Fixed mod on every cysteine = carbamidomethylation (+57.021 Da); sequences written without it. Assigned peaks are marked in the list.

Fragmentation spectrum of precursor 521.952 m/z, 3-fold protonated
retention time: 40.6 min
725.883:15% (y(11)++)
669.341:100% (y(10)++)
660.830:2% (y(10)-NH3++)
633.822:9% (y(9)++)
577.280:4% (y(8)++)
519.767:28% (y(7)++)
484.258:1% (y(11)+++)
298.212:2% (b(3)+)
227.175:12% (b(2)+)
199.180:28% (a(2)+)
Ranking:
- IIALDPYHYFRR (probable, 90%)
Modifications: none; Calculated mass: 1562.8358 Da; Measured neutral mass: 1562.834 Da; Stretches of unproven order: P6-R12

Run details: Recorded for this sample: run type: standard. Fragmentation used: HCD. These are synthetic peptides, not a digest.